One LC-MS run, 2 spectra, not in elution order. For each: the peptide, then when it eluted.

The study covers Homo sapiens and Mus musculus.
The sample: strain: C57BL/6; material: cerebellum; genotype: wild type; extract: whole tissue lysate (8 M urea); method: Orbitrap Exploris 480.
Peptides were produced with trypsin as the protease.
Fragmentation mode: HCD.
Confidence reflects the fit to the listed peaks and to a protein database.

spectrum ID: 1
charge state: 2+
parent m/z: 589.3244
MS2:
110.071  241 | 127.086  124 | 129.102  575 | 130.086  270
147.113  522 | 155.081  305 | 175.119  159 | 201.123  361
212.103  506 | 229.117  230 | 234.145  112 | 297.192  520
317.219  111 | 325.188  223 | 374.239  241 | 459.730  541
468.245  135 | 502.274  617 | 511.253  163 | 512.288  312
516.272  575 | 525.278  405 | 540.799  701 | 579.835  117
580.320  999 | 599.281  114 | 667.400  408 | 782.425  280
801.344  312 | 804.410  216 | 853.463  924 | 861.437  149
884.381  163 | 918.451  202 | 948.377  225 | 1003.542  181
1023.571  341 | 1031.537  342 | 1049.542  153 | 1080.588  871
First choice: PGGIADRHGGLK (confident)
Explained peaks:
prec-H2O++ 580.320
y8 853.463
y11 1080.588
y11++ 540.799
y1-H2O 129.102
b11++ 516.272
b10++ 459.730
y1 147.113
a4 297.192
b3 212.103
y6 667.400
b11 1031.537
y10 1023.571
y10++ 512.288
b2 155.081
y7 782.425
y1-NH3 130.086
imm H 110.071
y4 374.239
b4 325.188
b8 804.410
b10 918.451
a11 1003.542
b6 511.253
b9 861.437
a2 127.086
y3 317.219
Eluted at 24.6 min

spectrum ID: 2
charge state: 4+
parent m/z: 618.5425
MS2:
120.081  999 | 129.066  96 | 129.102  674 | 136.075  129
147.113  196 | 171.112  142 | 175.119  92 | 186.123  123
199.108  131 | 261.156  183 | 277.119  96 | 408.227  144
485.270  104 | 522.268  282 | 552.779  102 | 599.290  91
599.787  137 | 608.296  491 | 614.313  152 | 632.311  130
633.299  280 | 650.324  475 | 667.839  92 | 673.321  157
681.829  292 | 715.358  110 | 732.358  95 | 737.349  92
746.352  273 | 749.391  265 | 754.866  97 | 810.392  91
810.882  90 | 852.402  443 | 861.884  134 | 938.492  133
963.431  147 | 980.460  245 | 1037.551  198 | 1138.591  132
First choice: LGKADETKDEQFEQCVQNFNK (confident)
Explained peaks:
imm F 120.081
y1-H2O 129.102
b11++ 608.296
y5 650.324
y7 852.402
b12++ 681.829
y4 522.268
y5-NH3 633.299
b13++ 746.352
y6 749.391
y8 980.460
y1 147.113
y2 261.156
b12-NH3++ 673.321
b6 614.313
y8-NH3 963.431
y3 408.227
b2 171.112
b11-NH3++ 599.787
b15++ 861.884
internal GK 186.123
b7 715.358
b5 485.270
internal FE 277.119
b13-H2O++ 737.349
b11-H2O++ 599.290
Eluted at 42.7 min